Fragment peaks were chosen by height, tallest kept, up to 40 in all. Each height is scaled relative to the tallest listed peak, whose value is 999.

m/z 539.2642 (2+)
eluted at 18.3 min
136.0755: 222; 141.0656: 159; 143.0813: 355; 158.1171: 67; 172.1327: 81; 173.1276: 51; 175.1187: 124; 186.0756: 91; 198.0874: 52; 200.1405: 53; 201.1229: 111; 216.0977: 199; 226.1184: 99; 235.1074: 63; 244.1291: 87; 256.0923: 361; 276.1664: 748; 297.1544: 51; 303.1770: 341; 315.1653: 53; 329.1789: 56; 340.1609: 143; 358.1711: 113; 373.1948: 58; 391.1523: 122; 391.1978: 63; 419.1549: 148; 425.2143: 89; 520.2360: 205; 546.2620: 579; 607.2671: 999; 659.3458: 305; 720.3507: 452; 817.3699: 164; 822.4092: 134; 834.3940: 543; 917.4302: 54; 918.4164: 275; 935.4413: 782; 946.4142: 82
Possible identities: {"(+43.01)-VTNLSEDTR": "99%"}
Formula: C42H72N14O19
Intensity explained: 65%
Protein's organism: Homo sapiens
Explained peaks:
ion	m/z
b1	143.0813
int. LS-CO	173.1276
y1	175.1187
int. TN-H2O	198.0874
int. LS	201.1229
int. TN	216.0977
b2-H2O	226.1184
b2	244.1291
y2	276.1664
int. NLS-H2O	297.1544
int. NLS	315.1653
int. TNL	329.1789
b3-H2O	340.1609
b3	358.1711
y4	520.2360
y5	607.2671
y6	720.3507
y7-NH3	817.3699
y7	834.3940
y8-H2O	917.4302
y8-NH3	918.4164
y8	935.4413

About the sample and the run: Sample species: Homo sapiens. The sample: run type: fraction series; strain: HEK293; material: cells; fraction: 03. Proteins were subjected to digestion with trypsin. Peptides were fragmented with HCD.